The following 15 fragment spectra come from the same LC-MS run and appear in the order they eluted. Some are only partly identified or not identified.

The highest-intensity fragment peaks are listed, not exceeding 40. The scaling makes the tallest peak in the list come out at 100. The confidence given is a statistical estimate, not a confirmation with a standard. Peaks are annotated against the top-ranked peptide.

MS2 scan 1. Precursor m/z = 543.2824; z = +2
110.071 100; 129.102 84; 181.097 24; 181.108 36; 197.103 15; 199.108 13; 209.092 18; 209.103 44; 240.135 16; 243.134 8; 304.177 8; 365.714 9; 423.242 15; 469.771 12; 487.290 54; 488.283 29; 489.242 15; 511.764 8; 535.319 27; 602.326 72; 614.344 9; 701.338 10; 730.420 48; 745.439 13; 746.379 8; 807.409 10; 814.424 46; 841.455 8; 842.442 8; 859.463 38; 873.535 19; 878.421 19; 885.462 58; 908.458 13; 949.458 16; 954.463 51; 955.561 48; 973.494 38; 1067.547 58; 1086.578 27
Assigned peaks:
- y4, 488.283
- y5 +N, 602.326
- y6 +K, 730.420
- y6++, 365.714
- y7 +E, 859.463
- b8, 954.463
- y2-H2O, 243.134
- y7-H2O, 841.455
- y7-NH3, 842.442
- b2-H2O, 209.092
- b7-H2O, 807.409
- a2, 199.108
Assignment: EPEKNAREI, almost certain, 99%

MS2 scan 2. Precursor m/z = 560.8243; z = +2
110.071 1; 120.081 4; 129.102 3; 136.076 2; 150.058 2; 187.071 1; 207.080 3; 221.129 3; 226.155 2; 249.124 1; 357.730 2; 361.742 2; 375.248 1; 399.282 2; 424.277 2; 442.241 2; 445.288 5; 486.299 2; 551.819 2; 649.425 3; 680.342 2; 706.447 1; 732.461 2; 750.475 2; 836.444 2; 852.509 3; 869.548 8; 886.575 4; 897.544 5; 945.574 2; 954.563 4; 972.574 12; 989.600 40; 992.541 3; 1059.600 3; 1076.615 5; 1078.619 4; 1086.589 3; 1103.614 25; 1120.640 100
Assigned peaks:
- y1 +M, 150.058
- y2 +G, 207.080
- y6, 680.342
- y7 +R, 836.444
- y8 +R, 992.541
- b8++, 486.299
- b3-NH3, 424.277
- b5-NH3, 649.425
- b6-NH3, 750.475
- b6-H2O++, 375.248
- b7-NH3, 897.544
- b8-NH3, 954.563
- prec-H2O++, 551.819
- prec, 1120.640
- imm F, 120.081
Assignment: KRRPKTFGM, highly likely, 90%

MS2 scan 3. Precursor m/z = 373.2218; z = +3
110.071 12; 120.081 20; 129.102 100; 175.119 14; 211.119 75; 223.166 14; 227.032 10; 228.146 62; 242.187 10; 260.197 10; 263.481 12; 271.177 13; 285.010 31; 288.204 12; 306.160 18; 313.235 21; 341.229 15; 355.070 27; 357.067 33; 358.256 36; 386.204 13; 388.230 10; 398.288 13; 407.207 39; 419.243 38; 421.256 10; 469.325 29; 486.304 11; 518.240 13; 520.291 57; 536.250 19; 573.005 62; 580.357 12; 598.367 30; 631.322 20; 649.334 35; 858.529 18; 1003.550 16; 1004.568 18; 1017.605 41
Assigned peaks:
- y2 +RI, 288.204
- y3 +M, 419.243
- y4 +T, 520.291
- y5 +E, 649.334
- b2 +AR, 228.146
- b3 +L, 341.229
- b4 +K, 469.325
- b5 +E, 598.367
- y2-NH3, 271.177
- y5-H2O, 631.322
- b2-NH3, 211.119
- b5-H2O, 580.357
- a3, 313.235
- RLK internal, 398.288
- ETMR internal, 518.240
Assignment: ARLKETMRI, almost certain, 99%

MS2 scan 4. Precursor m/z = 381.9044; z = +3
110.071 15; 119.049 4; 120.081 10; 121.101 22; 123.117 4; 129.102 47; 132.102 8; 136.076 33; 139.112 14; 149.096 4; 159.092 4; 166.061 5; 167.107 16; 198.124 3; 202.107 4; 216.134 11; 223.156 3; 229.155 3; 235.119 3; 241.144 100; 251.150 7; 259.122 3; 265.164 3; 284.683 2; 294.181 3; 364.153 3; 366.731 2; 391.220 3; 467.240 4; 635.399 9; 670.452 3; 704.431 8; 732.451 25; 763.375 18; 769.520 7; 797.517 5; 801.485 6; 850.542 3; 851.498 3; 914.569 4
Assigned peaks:
- y1 +L, 132.102
- b6, 797.517
- a6, 769.520
- imm W, 159.092
Assignment: KRKVWVQSL, about even, 45%

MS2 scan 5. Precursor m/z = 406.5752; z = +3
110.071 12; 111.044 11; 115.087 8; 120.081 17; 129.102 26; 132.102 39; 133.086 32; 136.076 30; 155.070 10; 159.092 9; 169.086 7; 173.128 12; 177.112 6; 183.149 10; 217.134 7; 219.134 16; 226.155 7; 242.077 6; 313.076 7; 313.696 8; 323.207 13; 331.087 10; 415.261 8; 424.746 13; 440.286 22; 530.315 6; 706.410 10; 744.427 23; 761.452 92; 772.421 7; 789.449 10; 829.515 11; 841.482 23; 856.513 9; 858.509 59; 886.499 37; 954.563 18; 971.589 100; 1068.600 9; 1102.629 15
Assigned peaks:
- y1 +L, 132.102
- y2 +S, 219.134
- y7++, 424.746
- b5++, 313.696
- b6 +Y, 789.449
- b7 +P, 886.499
- b6-NH3, 772.421
- b9-H2O, 1068.600
- a6, 761.452
- a7, 858.509
- imm Y, 136.076
Assignment: GRRKQYPISL, almost certain, 99%

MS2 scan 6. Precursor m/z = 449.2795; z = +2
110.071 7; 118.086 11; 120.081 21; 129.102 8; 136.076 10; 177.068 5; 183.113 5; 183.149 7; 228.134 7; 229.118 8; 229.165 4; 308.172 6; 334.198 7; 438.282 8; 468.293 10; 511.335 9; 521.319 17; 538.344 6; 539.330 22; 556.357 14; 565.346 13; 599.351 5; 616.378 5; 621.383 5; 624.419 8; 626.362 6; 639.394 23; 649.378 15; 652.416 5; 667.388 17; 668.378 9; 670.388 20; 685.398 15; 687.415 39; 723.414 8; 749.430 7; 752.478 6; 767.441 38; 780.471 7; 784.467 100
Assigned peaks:
- y1 +V, 118.086
- y5, 616.378
- y6 +A, 687.415
- y7 +P, 784.467
- b4, 438.282
- b6 +LT, 652.416
- b7 +Q, 780.471
- y2-H2O, 228.134
- y2-NH3, 229.118
- y5-NH3, 599.351
- y6-NH3, 670.388
- y7-NH3, 767.441
- a2, 183.149
- a6, 624.419
- a7, 752.478
- PARLT internal, 539.330
- PARLTQ internal, 667.388
Assignment: LPARLTQV, highly likely, 85%; or LPARTLQV, less likely, 10%

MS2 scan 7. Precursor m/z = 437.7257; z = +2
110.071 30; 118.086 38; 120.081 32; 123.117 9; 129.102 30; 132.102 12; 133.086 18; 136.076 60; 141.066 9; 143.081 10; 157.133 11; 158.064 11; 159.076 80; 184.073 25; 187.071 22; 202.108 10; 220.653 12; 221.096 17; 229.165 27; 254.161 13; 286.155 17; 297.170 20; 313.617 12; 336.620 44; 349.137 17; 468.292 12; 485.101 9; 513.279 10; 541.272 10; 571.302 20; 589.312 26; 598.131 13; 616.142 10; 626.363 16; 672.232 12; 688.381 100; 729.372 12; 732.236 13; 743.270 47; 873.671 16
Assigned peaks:
- y1 +V, 118.086
- y2 +C, 221.096
- y6, 688.381
- b2 +DA, 187.071
- b5 +PRT, 541.272
- a2, 159.076
- a5, 513.279
- PRTL internal, 468.292
- PRTLC internal, 571.302
Assignment: DAPRTLCV, more likely than not, 70%

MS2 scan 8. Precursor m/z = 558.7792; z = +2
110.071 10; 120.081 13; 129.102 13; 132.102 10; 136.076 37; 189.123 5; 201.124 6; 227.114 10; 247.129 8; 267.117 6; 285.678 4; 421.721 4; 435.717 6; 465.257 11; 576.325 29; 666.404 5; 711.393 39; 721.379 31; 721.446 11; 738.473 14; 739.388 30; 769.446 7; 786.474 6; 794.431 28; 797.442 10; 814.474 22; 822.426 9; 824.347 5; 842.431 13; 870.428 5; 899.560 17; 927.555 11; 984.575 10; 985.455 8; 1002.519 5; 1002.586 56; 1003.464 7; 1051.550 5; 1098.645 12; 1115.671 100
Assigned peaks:
- y1 +I, 132.102
- y2 +D, 247.129
- b5, 576.325
- b6 +Y, 739.388
- b7 +M, 870.428
- b7++, 435.717
- b8 +D, 985.455
- b2-NH3, 227.114
- b6-H2O, 721.379
- a6, 711.393
- a7, 842.431
- imm F, 120.081
- imm Y, 136.076
Assignment: SRFGKYMDI, highly likely, 90%

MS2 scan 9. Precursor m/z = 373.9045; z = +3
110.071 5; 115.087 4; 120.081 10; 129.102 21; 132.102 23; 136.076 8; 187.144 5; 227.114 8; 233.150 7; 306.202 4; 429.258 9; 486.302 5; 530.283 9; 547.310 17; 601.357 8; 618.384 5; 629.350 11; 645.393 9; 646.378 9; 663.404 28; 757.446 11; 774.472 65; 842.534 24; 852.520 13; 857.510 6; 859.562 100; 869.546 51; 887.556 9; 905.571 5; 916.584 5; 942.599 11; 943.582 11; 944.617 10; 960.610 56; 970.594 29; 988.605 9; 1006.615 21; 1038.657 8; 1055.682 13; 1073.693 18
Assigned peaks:
- y1 +L, 132.102
- y2 +T, 233.150
- b4, 547.310
- b5 +V, 646.378
- b6 +K, 774.472
- b7 +L, 887.556
- b8 +T, 988.605
- b2-NH3, 227.114
- b4-NH3, 530.283
- b5-NH3, 629.350
- b6-NH3, 757.446
- b7-H2O, 869.546
- b8-H2O, 970.594
- a5, 618.384
- a7, 859.562
- a8, 960.610
- imm F, 120.081
Assignment: SRFRVKLTL, highly likely, 95%

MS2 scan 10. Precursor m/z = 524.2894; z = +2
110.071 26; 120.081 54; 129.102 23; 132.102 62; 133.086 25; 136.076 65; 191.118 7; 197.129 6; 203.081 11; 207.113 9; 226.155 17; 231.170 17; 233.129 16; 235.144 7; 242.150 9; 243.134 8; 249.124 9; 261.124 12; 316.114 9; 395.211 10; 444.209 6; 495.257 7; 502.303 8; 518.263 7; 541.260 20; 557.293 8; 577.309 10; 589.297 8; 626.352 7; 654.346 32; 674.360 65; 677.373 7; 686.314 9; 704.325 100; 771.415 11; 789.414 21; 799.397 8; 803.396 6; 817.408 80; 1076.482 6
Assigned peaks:
- y1 +I, 132.102
- y2 +V, 231.170
- b2 +YP, 261.124
- b4 +KE, 518.263
- b5 +A, 589.297
- b6 +D, 704.325
- b7 +I, 817.408
- b6-H2O, 686.314
- b7-H2O, 799.397
- a2, 233.129
- a7, 789.414
- PK internal, 226.155
- EAD internal, 316.114
- KEAD internal, 444.209
- PKEAD internal, 541.260
- PKEADI internal, 654.346
- imm Y, 136.076
Assignment: YPKEADIVI, highly likely, 95%

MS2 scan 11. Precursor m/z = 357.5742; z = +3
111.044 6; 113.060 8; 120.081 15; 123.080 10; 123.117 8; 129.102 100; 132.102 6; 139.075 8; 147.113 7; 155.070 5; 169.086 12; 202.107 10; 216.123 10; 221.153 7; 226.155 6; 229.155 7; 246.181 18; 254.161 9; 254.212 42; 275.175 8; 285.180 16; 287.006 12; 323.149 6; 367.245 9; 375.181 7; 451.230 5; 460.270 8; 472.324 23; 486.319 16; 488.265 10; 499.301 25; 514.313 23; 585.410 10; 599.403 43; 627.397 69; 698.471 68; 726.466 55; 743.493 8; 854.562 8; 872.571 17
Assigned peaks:
- y2 +KV, 246.181
- y8++, 486.319
- b6, 726.466
- y2-NH3, 229.155
- y4-NH3++, 221.153
- a6, 698.471
- imm F, 120.081
Assignment: VPRIFLVKV, more likely than not, 80%

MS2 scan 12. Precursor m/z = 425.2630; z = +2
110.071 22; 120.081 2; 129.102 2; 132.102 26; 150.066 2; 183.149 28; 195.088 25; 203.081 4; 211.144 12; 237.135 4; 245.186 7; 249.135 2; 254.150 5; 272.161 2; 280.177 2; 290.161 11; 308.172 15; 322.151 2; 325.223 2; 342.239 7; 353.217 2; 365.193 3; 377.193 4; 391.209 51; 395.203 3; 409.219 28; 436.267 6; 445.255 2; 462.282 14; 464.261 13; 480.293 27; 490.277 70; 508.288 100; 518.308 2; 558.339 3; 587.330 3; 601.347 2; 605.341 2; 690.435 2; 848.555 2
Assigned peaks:
- y1 +I, 132.102
- y2 +L, 245.186
- y3 +P, 342.239
- b2 +HG, 195.088
- b3 +L, 308.172
- b4 +T, 409.219
- b5 +V, 508.288
- b6 +P, 605.341
- b3-H2O, 290.161
- b4-H2O, 391.209
- b5-H2O, 490.277
- b6-H2O, 587.330
- a3, 280.177
- a5, 480.293
- PL-CO internal, 183.149
- PL internal, 211.144
- GLT-H2O internal, 254.150
- GLT internal, 272.161
- imm H, 110.071
Assignment: HGLTVPLI, highly likely, 95%

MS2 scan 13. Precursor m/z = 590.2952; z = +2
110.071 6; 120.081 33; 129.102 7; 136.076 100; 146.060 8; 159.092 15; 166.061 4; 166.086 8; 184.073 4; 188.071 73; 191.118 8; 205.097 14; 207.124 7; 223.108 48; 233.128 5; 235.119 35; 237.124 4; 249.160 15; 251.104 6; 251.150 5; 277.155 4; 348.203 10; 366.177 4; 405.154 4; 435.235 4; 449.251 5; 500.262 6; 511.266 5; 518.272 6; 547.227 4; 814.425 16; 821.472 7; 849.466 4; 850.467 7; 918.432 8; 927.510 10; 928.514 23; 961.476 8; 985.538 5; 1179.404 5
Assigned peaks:
- y1 +W, 205.097
- b2 +LY, 277.155
- b4 +PH, 511.266
- a2, 249.160
- PHL internal, 348.203
- PHLS internal, 435.235
- imm H, 110.071
- imm Y, 136.076
- imm W, 159.092
Assignment: LYPHLSTYW, about even, 55%

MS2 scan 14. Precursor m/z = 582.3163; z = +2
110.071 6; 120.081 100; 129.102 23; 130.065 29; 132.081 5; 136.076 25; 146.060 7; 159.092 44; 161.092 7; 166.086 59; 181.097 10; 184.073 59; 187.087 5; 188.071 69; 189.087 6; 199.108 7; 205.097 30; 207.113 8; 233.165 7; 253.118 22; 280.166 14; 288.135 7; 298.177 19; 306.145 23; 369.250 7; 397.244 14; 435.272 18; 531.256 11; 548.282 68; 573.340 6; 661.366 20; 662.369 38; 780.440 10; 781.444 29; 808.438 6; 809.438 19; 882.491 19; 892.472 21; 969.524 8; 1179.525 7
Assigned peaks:
- y1 +W, 205.097
- y2 +T, 306.145
- b5, 573.340
- y1-H2O, 187.087
- y2-H2O, 288.135
- PTV-H2O internal, 280.166
- PTV internal, 298.177
- PTVV internal, 397.244
- imm F, 120.081
- imm W, 159.092
Assignment: KFPTVVWTW, highly likely, 85%

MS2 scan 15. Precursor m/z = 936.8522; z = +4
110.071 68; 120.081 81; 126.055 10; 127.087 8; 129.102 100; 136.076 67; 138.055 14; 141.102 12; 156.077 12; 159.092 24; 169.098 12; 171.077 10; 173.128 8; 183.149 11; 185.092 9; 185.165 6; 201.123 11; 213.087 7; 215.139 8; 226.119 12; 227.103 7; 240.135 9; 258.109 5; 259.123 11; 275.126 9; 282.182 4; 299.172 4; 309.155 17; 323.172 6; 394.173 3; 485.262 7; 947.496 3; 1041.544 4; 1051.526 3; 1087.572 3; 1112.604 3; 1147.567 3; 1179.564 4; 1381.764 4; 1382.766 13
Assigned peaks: no ion series assigned
Assignment: not identified

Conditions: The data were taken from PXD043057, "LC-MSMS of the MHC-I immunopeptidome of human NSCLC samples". This sample is of Homo sapiens origin. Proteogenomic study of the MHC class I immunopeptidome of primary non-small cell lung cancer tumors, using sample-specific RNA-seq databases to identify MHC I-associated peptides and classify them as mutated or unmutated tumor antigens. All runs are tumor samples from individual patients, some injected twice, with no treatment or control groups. Sample conditions: material: lung tumor tissue; clinical group: non-small cell lung carcinoma; extract: MHC class I immunoprecipitation (W6/32), eluted peptides. Which protease was used? None; the peptides were measured undigested. The instrument in this experiment was orbitrap.